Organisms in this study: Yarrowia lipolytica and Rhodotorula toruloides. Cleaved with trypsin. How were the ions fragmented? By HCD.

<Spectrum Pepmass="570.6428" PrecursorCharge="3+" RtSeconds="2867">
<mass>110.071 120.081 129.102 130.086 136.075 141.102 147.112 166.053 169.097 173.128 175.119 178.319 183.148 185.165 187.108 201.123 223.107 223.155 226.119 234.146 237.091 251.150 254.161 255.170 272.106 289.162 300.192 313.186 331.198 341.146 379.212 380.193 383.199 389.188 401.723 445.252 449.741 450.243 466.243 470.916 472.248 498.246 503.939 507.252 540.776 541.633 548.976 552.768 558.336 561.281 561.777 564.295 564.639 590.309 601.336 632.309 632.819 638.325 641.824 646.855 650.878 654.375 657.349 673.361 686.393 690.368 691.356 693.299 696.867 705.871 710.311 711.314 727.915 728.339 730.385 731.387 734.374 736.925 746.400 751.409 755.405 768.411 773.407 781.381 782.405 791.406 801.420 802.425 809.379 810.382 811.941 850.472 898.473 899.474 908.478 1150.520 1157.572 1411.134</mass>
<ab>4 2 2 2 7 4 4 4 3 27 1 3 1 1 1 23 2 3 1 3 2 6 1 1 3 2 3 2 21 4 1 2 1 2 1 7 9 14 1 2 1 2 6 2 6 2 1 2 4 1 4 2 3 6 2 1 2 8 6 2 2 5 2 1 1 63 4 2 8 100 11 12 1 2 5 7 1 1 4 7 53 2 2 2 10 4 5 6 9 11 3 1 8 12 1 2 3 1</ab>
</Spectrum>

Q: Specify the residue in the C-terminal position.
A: K, lysine.

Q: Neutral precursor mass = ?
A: Applying (m/z − 1.00728) × 3 yields 1708.907 Da.

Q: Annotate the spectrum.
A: 147.112 y1+, 234.146 y2+, 331.198 y3+, 401.723 y7++, 466.243 y8++, 1157.572 y10+, 657.349 y11++, 705.871 y12++, 470.916 y12+++, 755.405 y13++, 503.939 y13+++, 811.941 y14++, 541.633 y14+++, 201.123 b2+, 300.192 b3+, 908.478 b8+, 690.368 b12++, 782.405 b14++, 129.102 y1-H2O+, 130.086 y1-NH3+, 313.186 y3-H2O+, 696.867 y12-H2O++, 746.400 y13-H2O++, 730.385 b13-NH3++, 773.407 b14-H2O++, 173.128 a2+, 564.639 precursor-H2O+++, 254.161 internal-PR, 472.248 internal-ISRD

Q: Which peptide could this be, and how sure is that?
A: SLVPRPEEISRDPSK
Match confidence: almost certain, 99%